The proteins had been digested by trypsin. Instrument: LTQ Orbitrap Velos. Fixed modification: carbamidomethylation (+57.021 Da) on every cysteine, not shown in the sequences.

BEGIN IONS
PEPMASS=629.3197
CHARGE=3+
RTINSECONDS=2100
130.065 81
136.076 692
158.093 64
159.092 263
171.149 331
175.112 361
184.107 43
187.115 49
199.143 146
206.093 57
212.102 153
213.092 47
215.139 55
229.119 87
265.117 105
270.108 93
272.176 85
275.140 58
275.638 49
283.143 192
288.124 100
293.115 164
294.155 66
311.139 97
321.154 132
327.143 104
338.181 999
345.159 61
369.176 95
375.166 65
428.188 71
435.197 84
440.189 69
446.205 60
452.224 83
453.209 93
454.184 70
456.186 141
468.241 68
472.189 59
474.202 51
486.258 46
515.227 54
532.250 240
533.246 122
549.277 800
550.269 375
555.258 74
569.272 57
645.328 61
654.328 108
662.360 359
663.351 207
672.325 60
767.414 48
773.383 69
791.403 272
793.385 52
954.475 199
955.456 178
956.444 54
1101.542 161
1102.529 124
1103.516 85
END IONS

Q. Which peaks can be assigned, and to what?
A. immonium Y = 136.08, y1-NH3 = 158.09, immonium W = 159.09, a2 = 171.15, PN-CO internal = 184.11, b2 = 199.14, PN internal = 212.10, VE internal = 229.12, y4++ = 275.14, FY-CO internal = 283.14, FY internal = 311.14, y2-NH3 = 321.15, y2 = 338.18, PNY internal = 375.17, y3-NH3 = 435.20, y3 = 452.22, b5-H2O = 468.24, b5 = 486.26, y4-NH3 = 532.25, y4 = 549.28, y5-NH3 = 645.33, b6-H2O = 654.33, y5 = 662.36, b6 = 672.33, b7-H2O = 767.41, y6-H2O = 773.38, y6 = 791.40, y7 = 954.48, y8 = 1101.54

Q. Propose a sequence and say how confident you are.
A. VVEGTWIFYELPNYR
Match probability: 99%

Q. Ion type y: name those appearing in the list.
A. y2, y3, y4, y5, y6, y7 and y8.

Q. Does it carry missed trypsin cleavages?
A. No missed cleavages.

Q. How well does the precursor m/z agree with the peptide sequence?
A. m/z calculated: 629.3210. Resulting error: -2.0 ppm.